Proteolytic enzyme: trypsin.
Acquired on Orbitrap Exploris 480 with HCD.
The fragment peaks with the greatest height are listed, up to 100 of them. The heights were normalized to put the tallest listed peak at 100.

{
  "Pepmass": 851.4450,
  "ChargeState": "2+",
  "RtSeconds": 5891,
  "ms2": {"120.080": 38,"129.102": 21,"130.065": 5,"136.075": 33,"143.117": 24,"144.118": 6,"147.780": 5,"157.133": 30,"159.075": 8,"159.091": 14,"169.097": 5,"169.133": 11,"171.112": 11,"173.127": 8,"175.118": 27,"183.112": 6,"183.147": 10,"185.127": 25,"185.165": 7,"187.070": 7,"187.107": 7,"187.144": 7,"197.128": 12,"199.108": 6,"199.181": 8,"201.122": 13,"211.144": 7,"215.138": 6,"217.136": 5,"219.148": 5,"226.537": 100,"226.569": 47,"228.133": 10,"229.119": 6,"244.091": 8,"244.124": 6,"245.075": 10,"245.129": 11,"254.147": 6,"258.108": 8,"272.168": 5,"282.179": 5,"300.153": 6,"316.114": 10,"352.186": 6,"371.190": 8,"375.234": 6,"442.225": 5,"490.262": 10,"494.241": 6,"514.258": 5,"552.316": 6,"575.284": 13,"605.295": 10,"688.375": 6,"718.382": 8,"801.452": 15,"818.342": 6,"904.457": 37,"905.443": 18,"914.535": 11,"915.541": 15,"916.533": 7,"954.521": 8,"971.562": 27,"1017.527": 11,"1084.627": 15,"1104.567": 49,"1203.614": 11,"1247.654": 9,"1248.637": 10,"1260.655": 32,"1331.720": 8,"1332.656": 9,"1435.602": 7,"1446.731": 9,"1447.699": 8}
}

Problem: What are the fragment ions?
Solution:
175.118: y1
375.234: y3
490.262: y4
605.295: y5
718.382: y6
904.457: y7
1017.527: y8
1104.567: y9
1203.614: y10
1260.655: y11
1331.720: y12
1446.731: y13
185.127: b2
371.190: b4
442.225: b5
245.129: y2-NH3
157.133: a2
228.133: int AGV
244.091: int DAG
258.108: int ADA
300.153: int LAD
159.091: imm. W

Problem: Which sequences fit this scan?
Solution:
- ALADAGVSIWLDDLSR [99%]